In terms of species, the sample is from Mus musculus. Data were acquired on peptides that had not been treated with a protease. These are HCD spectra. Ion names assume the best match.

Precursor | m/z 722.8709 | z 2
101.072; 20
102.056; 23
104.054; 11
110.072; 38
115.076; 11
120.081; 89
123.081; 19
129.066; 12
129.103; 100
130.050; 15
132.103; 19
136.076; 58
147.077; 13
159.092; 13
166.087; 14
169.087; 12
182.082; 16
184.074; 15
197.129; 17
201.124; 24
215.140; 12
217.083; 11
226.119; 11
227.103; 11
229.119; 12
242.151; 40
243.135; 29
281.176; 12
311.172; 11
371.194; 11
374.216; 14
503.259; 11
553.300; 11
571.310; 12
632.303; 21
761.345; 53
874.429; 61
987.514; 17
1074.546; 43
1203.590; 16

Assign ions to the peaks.
101.07 (a2), 102.06 (immonium E), 129.07 (b2), 130.05 (y1-NH3), 147.08 (y1), 242.15 (b3), 371.19 (b4), 374.22 (y3), 503.26 (y4), 553.30 (b6-H2O), 571.31 (b6), 632.30 (y5), 761.35 (y6), 874.43 (y7), 987.51 (y8), 1074.55 (y9), 1203.59 (y10)

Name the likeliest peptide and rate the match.
GALESLIEEEARQ
Est. probability: 0.99